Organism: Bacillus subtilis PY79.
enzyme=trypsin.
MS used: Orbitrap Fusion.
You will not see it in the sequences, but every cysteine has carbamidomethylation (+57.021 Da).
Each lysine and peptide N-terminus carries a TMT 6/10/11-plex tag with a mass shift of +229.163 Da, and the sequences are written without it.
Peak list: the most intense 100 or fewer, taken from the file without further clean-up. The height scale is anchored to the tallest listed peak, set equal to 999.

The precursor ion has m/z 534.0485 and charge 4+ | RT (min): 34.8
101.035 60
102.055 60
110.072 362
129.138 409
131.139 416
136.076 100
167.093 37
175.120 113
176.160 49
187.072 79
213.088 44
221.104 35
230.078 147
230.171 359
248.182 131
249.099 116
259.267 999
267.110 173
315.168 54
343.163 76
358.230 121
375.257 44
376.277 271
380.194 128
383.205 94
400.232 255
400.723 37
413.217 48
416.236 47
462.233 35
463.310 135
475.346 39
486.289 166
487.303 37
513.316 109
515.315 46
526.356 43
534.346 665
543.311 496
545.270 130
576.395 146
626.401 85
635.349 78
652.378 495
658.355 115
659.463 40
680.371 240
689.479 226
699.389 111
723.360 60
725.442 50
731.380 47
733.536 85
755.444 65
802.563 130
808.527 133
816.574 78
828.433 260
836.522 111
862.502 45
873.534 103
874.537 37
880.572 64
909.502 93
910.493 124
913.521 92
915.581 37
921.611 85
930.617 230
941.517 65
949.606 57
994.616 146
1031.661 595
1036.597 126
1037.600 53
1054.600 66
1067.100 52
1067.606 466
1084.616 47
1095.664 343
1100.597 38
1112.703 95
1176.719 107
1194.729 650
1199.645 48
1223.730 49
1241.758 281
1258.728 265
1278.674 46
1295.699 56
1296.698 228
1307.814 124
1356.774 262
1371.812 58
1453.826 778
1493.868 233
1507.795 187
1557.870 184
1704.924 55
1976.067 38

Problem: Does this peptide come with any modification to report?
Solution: None to report.

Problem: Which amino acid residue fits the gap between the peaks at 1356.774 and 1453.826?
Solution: Peak-to-peak difference 97.052; matches proline (P), residue mass 97.053.

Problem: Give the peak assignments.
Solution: 175.120 y1 +R, 400.232 y4 +PGA, 513.316 y5 +L, 626.401 y6 +I, 755.444 y7 +E, 1112.703 y8 +K, 1356.774 y10 +DE, 1453.826 y11 +P, 358.230 b1 +Q, 486.289 b2 +Q, 543.311 b3 +G, 680.371 b4 +H, 1507.795 b9, 383.205 y4-NH3, 1223.730 y9-H2O, 515.315 a3, 652.378 a4, 1067.100 p++, 699.389 internal PDEK, 731.380 internal DEKE, 828.433 internal PDEKE, 941.517 internal PDEKEI, 102.055 E immonium, 110.072 H immonium, 230.171 tag ion, 129.138 reporter, 131.139 reporter

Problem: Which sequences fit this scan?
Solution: QQGHPDEKEILPGAR
Assignment confidence: confident

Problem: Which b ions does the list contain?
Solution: b1, b2, b3, b4 and b9.

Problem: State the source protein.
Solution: 4-hydroxy-tetrahydrodipicolinate reductase (dapB, P42976), residues 183 to 197.